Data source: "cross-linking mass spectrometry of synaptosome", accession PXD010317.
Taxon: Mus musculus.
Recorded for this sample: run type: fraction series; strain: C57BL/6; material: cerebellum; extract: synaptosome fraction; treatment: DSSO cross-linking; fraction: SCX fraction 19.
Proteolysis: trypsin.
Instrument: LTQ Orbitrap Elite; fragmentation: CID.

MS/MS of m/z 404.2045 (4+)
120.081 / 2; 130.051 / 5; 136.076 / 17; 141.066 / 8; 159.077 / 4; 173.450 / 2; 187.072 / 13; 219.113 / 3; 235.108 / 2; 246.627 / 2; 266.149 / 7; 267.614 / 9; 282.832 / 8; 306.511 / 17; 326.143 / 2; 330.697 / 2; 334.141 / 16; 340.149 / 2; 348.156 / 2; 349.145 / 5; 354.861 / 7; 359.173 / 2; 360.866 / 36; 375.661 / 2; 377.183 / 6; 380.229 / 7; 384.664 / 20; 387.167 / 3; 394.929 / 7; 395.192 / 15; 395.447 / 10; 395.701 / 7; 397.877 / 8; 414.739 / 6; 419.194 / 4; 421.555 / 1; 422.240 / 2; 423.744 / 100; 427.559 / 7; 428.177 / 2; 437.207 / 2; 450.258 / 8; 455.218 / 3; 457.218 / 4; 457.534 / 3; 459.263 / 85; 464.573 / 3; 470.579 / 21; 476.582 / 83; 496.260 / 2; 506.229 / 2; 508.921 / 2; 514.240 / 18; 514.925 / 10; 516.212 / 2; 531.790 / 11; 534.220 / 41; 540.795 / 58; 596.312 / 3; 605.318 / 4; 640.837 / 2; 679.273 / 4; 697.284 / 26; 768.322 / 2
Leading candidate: ADFAEYASVDRNKK [0.99]
Mass error: +2.7 ppm; Share of listed intensity explained: 75%; Taxon: Mus musculus; Measured neutral mass: 1612.789 Da
Explained peaks:
- y5 2+, 330.697
- y6 2+, 380.229
- y7 2+, 423.744
- y7 3+, 282.832
- y8 2+, 459.263
- y8 3+, 306.511
- y9 2+, 540.795
- y9 3+, 360.866
- y10 2+, 605.318
- y11 2+, 640.837
- y11 3+, 427.559
- y12 3+, 476.582
- y13 3+, 514.925
- b2, 187.072
- b3, 334.141
- b5, 534.220
- b6, 697.284
- b7, 768.322
- y7-H2O 2+, 414.739
- y8-H2O 2+, 450.258
- y9-H2O 2+, 531.790
- y10-H2O 2+, 596.312
- b4-H2O, 387.167
- b5-H2O, 516.212
- b6-H2O, 679.273
- a2, 159.077
- a5, 506.229
- internal-FA, 219.113
- internal-YA, 235.108
- internal-FAE, 348.156
- imm. F, 120.081
- imm. Y, 136.076